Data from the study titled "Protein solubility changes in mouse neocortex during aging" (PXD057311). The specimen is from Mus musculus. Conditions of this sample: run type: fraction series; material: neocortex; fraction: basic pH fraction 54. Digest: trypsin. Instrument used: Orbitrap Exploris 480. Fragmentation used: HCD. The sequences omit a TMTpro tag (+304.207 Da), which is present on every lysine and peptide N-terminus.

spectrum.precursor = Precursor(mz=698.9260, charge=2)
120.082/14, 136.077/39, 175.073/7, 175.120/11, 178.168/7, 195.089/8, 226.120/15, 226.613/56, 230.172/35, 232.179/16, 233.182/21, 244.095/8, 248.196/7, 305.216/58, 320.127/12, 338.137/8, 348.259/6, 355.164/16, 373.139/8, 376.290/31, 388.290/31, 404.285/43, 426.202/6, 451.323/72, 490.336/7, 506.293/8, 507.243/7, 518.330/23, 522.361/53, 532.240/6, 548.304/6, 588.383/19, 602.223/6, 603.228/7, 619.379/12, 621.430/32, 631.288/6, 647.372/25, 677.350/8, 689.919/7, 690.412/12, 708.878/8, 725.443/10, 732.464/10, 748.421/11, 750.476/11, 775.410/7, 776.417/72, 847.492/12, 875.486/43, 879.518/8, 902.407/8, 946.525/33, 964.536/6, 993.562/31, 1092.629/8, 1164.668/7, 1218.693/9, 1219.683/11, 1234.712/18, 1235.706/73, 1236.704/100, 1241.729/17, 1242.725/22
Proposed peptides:
- VNEEVAK: near certain
Molecular formula: C49[13C]14H107N11[15N]4O19
Calculated mass: 1395.8219 Da
Error: +11.1 ppm
Cleavages seen: 6 of 6
From protein: E3 ubiquitin-protein ligase TRIM37 (Trim37, Q6PCX9)
Organism: Mus musculus
Order not fixed by the main ion series: none
Labelled peaks: {"305.216": "intact tag", "373.139": "int. NEE", "376.290": "a1", "404.285": "b1", "451.323": "y1", "490.336": "a2", "518.330": "b2", "522.361": "y2", "619.379": "a3", "621.430": "y3", "647.372": "b3", "689.919": "precursor-H2O++", "690.412": "precursor-NH3++", "732.464": "y4-H2O", "748.421": "a4", "750.476": "y4", "776.417": "b4", "847.492": "a5", "875.486": "b5", "879.518": "y5", "946.525": "b6", "993.562": "y6"}